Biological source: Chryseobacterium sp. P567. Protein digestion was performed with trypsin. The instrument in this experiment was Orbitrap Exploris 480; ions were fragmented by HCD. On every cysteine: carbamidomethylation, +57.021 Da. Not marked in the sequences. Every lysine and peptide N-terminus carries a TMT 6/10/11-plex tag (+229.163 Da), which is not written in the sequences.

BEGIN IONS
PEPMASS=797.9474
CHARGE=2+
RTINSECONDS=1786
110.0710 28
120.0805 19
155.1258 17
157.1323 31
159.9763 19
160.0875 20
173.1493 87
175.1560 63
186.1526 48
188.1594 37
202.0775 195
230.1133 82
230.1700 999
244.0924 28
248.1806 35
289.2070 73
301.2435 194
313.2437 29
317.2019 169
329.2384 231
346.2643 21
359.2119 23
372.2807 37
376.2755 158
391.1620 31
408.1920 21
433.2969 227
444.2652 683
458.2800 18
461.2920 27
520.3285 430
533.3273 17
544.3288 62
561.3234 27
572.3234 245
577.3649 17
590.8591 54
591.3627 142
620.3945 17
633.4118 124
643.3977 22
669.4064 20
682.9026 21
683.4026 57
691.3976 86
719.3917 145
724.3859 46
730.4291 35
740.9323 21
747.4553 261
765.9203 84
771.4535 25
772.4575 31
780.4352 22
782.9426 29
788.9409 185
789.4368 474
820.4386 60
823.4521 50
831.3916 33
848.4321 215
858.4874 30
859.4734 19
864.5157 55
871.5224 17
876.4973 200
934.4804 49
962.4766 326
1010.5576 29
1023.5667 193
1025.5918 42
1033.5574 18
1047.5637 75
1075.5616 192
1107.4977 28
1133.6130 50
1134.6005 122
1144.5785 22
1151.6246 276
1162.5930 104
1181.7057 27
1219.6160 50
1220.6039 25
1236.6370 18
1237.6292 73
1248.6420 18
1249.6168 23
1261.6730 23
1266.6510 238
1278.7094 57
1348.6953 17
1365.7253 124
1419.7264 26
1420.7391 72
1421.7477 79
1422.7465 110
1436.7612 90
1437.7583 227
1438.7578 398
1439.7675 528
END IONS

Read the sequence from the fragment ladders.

The precursor has m/z 797.9474 and charge 2+, which gives a neutral mass of 1593.880 Da.

The y series goes from the C-terminus, and its starting value is water plus a proton (19.018):
y1 376.2755: +357.2577 = K(+229.16)
y2 433.2969: +57.0214 = G
y3 520.3285: +87.0316 = S
y4 633.4118: +113.0833 = L/I
y5 747.4553: +114.0435 = N
y6 876.4973: +129.0420 = E
y7 1023.5667: +147.0694 = F
y8 1151.6246: +128.0579 = Q
y9 1266.6510: +115.0264 = D
Step from the final y ion to the whole peptide (MH+): 328.24 = V with the terminal +229.16

b series | from N-terminus | start H+ (1.007):
b1 329.2384: +328.2311 = V with the terminal +229.16
b2 444.2652: +115.0268 = D
b3 572.3234: +128.0582 = Q
b4 719.3917: +147.0683 = F
b5 848.4321: +129.0404 = E
b6 962.4766: +114.0445 = N
b7 1075.5616: +113.0850 = L/I
b8 1162.5930: +87.0314 = S
b9 1219.6160: +57.0230 = G
The last b ion falls 357.26 short of MH+ minus water, which corresponds to K(+229.16)

VDQFENISGK matches; calculated mass 1593.877 Da. The masses do not tell L from I, so that choice is not read from the ladders.

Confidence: confident
Ion assignments: 376.2755 = y1 +K, 433.2969 = y2 +G, 520.3285 = y3 +S, 633.4118 = y4 +I, 747.4553 = y5 +N, 876.4973 = y6 +E, 1023.5667 = y7 +F, 1151.6246 = y8 +Q, 1266.6510 = y9 +D, 329.2384 = b1 +V, 444.2652 = b2 +D, 572.3234 = b3 +Q, 719.3917 = b4 +F, 848.4321 = b5 +E, 962.4766 = b6 +N, 1075.5616 = b7 +I, 1162.5930 = b8 +S, 1219.6160 = b9 +G, 730.4291 = y5-NH3, 858.4874 = y6-H2O, 859.4734 = y6-NH3, 1133.6130 = y8-H2O, 1134.6005 = y8-NH3, 1248.6420 = y9-H2O, 1249.6168 = y9-NH3, 1144.5785 = b8-H2O, 301.2435 = a1, 544.3288 = a3, 691.3976 = a4, 820.4386 = a5, 934.4804 = a6, 1047.5637 = a7, 788.9409 = parent-H2O^2+, 789.4368 = parent-NH3^2+, 244.0924 = int DQ, 391.1620 = int DQF, 120.0805 = immonium F, 230.1700 = cleaved tag